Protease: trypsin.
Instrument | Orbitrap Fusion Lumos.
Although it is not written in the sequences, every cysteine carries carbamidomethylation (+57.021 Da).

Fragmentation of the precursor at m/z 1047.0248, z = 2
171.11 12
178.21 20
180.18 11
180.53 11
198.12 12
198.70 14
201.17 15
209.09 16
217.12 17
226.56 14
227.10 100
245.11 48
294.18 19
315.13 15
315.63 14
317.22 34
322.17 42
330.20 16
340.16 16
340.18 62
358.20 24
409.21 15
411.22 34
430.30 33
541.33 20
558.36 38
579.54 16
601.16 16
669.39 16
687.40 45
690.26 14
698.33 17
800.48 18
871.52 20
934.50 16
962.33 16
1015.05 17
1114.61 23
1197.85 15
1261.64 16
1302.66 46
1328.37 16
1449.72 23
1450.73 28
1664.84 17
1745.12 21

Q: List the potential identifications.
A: (+42.01)-TTIASQFGMNEALEQLGIK (confidence 0.99)

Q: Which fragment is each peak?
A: b2-H2O (227.10), b3-H2O (340.18), b2 (245.11), y12 (1302.66), y6 (687.40), y5 (558.36), y3 (317.22), b4-H2O (411.22), y4 (430.30), y13 M+1 (1450.73), b3 (358.20), y10 (1114.61), y13 (1449.72), y5-NH3 (541.33), y8 (871.52), y7 (800.48), y15 (1664.84), a2 (217.12), a3 (330.20), y6-H2O (669.39), int. NEA (315.13), int. LG (171.11)